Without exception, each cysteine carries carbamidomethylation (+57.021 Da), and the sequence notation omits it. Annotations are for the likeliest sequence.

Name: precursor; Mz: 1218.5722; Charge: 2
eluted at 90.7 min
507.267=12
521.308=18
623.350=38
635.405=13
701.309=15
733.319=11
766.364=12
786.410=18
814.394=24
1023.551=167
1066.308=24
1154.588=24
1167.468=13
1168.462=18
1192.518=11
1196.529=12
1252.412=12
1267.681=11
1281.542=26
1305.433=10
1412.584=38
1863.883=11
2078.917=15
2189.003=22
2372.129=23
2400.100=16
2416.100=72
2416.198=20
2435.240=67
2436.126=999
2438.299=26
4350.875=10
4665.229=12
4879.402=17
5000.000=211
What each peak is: y5 at 623.350, y6 at 786.410, y9 at 1192.518, y15 at 1863.883, b6 at 701.309, b7 at 814.394, precursor at 2436.126
Suggested sequence: NLETDQIMSIVDCMYPLEHK, probability 0.90
Calculated mass: 2435.1171 Da; Error: +5.2 ppm; Explained intensity: 54%; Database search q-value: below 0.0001; Precursor neutral mass: 2435.130 Da; Order not shown by the fragments: N1-D5, M8-V11, D12-M14, P16-K20
Likely interfering peptide: VFIM(+15.99)ENCEELMPEYLNFIK [z=2] - b4 at 507.267, y4 at 521.308, y8 at 1023.551, y9 at 1154.588, b9 at 1168.462, y10 at 1267.681, b10 at 1281.542, b11 at 1412.584, y17 at 2189.003

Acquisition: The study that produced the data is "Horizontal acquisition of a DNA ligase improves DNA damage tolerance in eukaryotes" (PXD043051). Origin (species): Adineta vaga. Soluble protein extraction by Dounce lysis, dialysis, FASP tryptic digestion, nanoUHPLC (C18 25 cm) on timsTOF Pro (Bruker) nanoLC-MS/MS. The sample: material: whole animal soluble protein extract. Protein cleavage by trypsin. Data were collected on timsTOF Pro.